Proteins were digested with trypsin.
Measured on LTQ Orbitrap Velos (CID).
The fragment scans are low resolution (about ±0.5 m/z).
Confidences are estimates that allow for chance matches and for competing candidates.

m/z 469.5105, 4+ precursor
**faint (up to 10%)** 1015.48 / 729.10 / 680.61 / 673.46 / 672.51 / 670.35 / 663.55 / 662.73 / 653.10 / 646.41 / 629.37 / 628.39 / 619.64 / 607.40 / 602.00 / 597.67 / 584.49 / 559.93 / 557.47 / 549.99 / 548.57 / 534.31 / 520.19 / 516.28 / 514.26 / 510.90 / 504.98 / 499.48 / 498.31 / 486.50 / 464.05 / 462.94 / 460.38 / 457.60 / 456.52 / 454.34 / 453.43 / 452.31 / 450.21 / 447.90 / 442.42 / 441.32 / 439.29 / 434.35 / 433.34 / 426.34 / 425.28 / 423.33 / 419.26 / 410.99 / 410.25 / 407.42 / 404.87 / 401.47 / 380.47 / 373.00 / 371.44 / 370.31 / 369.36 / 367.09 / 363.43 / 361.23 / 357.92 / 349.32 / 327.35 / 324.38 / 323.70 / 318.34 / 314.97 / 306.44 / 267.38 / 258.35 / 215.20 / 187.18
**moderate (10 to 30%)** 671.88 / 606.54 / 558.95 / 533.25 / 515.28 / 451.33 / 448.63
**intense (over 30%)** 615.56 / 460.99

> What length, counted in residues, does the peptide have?
17 residues.

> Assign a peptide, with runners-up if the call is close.
TIKVDKDNTTIINTGNK
Match confidence: 0.99
Other possibilities: none

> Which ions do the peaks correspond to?
y3+: 318.34
y6++: 323.70
y4+: 419.26
b12+++ or b8-H2O++: 448.63
y5-H2O+: 515.28
b14+++: 520.19
y5+: 533.25
y5+ 13C: 534.31
b10++: 558.95
b11-H2O++: 606.54
b11++: 615.56
y6-H2O+: 628.39
y6+: 646.41
b12++: 671.88
b13++: 729.10
b9+: 1015.48

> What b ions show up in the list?
b9, b10, b11, b12, b13 and b14.